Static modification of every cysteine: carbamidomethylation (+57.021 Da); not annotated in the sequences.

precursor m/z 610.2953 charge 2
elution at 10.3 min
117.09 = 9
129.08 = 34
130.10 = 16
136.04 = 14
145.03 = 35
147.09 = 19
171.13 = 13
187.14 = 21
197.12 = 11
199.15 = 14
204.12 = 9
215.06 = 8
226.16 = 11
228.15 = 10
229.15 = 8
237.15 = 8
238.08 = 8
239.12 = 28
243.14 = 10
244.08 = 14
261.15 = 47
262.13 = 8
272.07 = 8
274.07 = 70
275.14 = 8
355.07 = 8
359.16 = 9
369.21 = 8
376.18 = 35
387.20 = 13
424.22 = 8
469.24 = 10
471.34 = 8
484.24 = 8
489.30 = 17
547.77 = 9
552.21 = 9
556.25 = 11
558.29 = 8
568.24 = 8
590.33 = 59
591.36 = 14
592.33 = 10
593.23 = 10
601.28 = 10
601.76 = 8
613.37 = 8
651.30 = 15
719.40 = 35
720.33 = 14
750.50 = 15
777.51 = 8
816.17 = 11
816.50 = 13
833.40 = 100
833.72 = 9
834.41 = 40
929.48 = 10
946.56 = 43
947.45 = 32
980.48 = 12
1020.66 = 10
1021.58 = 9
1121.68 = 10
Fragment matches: y1 +K = 147.09 | y2 +G = 204.12 | y3 +G = 261.15 | y4 +D = 376.18 | y5 +I = 489.30 | y6 +T = 590.33 | y7 +E = 719.40 | y8 +N = 833.40 | y9 +L = 946.56 | b2 +SG = 145.03 | b3 +E = 274.07 | b4 +L = 387.20 | y1-18 = 129.08 | y2-17 = 187.14 | y3-18 = 243.14 | y3-17 = 244.08 | y5-18 = 471.34 | y9-17 = 929.48 | b4-18 = 369.21 | b5-17 = 484.24 | b6-17 = 613.37 | a2 = 117.09 | a4 or y4-17 = 359.16 | precursor-18(2+) = 601.28 | y6 isotope = 591.36 | y7 isotope = 720.33 | y9 isotope = 947.45
Peptide: SGELNETIDGGK [0.99]
Molecular formula: C49H82N14O22
Calculated monoisotopic mass: 1218.5728 Da
Mass error: +2.7 ppm
Explained intensity: 62%
Bond coverage: 10 of 11
Protein: Double-stranded DNA-binding domain protein (Nmar_1452, A9A3T6)
Residues: 83-94
Species: Nitrosopumilus maritimus

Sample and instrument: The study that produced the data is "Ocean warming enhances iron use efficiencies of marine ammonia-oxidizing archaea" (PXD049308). Derived from Nitrosopumilus maritimus SCM1. The digest was prepared with trypsin. Data were collected on Orbitrap Fusion. Fragment tolerance: 0.5 m/z.